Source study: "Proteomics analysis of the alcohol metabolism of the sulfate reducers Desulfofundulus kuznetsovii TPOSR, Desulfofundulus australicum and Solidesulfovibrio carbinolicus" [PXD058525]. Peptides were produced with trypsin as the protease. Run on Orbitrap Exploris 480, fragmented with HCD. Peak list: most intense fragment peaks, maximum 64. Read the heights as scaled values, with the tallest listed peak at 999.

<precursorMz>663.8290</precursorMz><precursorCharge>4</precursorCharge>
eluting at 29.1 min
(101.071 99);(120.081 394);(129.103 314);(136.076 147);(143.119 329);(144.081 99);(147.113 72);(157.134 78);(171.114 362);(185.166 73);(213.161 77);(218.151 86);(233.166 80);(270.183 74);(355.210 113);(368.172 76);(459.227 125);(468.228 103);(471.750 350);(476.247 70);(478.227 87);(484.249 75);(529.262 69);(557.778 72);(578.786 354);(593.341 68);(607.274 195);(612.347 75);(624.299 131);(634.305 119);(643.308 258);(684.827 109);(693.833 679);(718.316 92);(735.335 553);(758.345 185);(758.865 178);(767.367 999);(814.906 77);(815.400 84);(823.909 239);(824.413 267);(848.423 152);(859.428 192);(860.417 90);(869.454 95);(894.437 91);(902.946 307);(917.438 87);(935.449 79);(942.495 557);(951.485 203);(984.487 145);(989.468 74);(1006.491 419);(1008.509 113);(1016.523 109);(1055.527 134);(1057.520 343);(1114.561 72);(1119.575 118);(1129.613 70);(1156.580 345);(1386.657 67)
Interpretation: KEGYEQISAIFTETADQEKEHAK
How sure: near certain
Mods: none; Elemental formula: C115H178N30O42; Monoisotopic mass: 2651.2715 Da; Intensity explained: 65%; Protein match: Rubrerythrin (C3Y92_16245, A0A4P6HN74); Precursor neutral mass: 2651.287 Da; Residues the ladder does not order: K1-Y4, Q17-E18
Annotation: 101.071: Imm-Q, 120.081: Imm-F, 129.103: y1-H2O, 136.076: Imm-Y, 147.113: y1, 218.151: y2, 355.210: y3, 368.172: b6²⁺, 459.227: b8-H2O²⁺, 468.228: b8²⁺, 478.227: b4, 484.249: y4, 578.786: y10²⁺, 607.274: b5, 612.347: y5, 634.305: y11-H2O²⁺, 643.308: y11²⁺, 684.827: y12-H2O²⁺, 693.833: y12²⁺, 718.316: b6-NH3, 735.335: b6, 767.367: y13²⁺, 814.906: y14-H2O²⁺, 815.400: y14-NH3²⁺, 823.909: y14²⁺, 824.413: y14²⁺+i, 848.423: b7, 859.428: y15²⁺, 869.454: y7, 894.437: y16-NH3²⁺, 902.946: y16²⁺, 917.438: b8-H2O, 935.449: b8, 984.487: y8, 989.468: b9-NH3, 1006.491: b9, 1055.527: y9, 1119.575: b10, 1386.657: y12